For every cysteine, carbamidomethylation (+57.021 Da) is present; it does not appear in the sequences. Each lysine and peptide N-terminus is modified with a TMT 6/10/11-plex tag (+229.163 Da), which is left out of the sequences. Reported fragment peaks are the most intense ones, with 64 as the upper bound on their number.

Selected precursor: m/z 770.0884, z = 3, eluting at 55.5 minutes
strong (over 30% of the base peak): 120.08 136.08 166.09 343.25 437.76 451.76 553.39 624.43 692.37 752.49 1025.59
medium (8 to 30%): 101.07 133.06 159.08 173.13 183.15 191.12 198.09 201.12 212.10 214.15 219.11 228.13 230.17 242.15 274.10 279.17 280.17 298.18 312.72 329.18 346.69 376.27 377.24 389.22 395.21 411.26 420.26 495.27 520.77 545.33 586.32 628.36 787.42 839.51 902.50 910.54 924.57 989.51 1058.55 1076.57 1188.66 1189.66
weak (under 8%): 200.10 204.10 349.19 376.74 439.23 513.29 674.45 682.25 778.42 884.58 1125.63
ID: LPLAQSADYGTNLQTVQLF
How sure: 0.99
Not ruled out: none in contention
PTMs: only the fixed ones
Chemical formula: C102[13C]4H167N24[15N]O32
Mass error: +5.2 ppm
Matched intensity: 41%
Cleavages seen: 8 of 18
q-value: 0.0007
Order not shown by the fragments: P2-L3, S6-D8, G10-Q17
Matched peaks:
  120.08 Imm-F
  624.43 b4+
  553.39 b3+
  1025.59 b8+
  136.08 Imm-Y
  752.49 b5+
  166.09 y1+
  343.25 b1+
  279.17 y2+
  101.07 Imm-Q
  1189.66 b9+ isotope
  1188.66 b9+
  274.10 SAD internal
  329.18 TNL internal
  230.17 tag ion
  389.22 y3-H2O+

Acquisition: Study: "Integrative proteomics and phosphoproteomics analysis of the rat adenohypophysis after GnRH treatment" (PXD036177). Sample organism: Rattus norvegicus. Sample conditions: material: adenohypophysis; multiplexed conditions: negative control and GnRH (gonadorelin) treated. The digest was prepared with trypsin. The fragmentation method was HCD, and the measurements were made on Q Exactive HF.